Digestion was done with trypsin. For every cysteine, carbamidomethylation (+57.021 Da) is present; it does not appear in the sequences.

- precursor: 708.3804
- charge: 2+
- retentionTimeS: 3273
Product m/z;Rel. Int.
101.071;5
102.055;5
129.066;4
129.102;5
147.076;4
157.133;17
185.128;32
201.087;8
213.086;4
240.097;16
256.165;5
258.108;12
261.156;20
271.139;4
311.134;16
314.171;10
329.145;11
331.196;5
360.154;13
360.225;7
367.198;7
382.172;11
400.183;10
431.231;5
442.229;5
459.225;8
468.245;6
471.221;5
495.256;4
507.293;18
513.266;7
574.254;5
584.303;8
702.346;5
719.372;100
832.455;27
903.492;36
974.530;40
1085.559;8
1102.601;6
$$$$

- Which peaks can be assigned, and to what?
  immonium Q (101.071) | immonium E (102.055) | y1-H2O (129.102) | a2 (157.133) | b2 (185.128) | int AE (201.087) | int PD (213.086) | int EQ-H2O (240.097) | int AAL (256.165) | int EQ (258.108) | y2 (261.156) | int QAA (271.139) | int AEQ-H2O (311.134) | b3 (314.171) | int AEQ (329.145) | int PDF (360.154) | y3 (360.225) | int AEQA (400.183) | b4 (442.229) | int PDFV (459.225) | b5-H2O (495.256) | y4 (507.293) | b5 (513.266) | b6 (584.303) | y6-NH3 (702.346) | y6 (719.372) | y7 (832.455) | y8 (903.492) | y9 (974.530) | y10-NH3 (1085.559)

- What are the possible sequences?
  - LAEQAALPDFVNK (prob. 99%)

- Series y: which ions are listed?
  y2, y3, y4, y6, y7, y8 and y9.

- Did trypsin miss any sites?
  None were missed.